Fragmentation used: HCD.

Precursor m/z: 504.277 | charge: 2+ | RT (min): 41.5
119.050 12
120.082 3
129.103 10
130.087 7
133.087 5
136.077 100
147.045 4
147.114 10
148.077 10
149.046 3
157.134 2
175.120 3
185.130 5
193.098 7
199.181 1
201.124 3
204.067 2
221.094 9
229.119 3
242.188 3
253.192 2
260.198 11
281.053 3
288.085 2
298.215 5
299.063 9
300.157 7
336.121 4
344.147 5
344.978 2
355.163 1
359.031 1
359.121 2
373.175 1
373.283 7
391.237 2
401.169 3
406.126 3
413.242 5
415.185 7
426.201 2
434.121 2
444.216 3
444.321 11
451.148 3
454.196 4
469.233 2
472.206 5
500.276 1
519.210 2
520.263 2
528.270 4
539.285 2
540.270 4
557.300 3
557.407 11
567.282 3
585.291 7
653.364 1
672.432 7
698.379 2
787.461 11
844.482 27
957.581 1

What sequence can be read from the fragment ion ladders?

Precursor record: m/z 504.277 | charge 2+ | neutral mass 1006.539 Da.

Beginning at water plus a proton (19.018), read the y ions from the C-terminus:
y1 147.114: +128.096 = K
y2 260.198: +113.084 = L/I
y3 373.283: +113.085 = L/I
y4 444.321: +71.038 = A
y5 557.407: +113.086 = L/I
y6 672.432: +115.025 = D
y7 787.461: +115.029 = D
y8 844.482: +57.021 = G
The gap from the last y ion to the whole peptide (MH+) is 163.06, which corresponds to Y

Reading the b ions from the N-terminus, with a proton (1.007) as the start:
b2 221.094: +220.087 = a gap that may be G + Y (this step gives no order)
b3 336.121: +115.027 = D
b4 451.148: +115.027 = D

The peptide comes out as YGDDIALLK, calculated mass 1006.534 Da. These steps cannot tell L from I.

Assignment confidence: 99%
What each peak is:
y1-H2O	129.103
y1-NH3	130.087
imm Y	136.077
y1	147.114
internal IA-CO	157.134
internal IA	185.130
a2	193.098
internal DI-CO	201.124
b2	221.094
internal DI	229.119
y2-H2O	242.188
y2	260.198
internal GDD	288.085
internal IAL	298.215
internal DIA	300.157
b3	336.121
internal DDI	344.147
y3	373.283
internal GDDI	401.169
internal DIAL	413.242
internal DDIA	415.185
y4	444.321
b4	451.148
y5	557.407
y6	672.432
y7	787.461
y8	844.482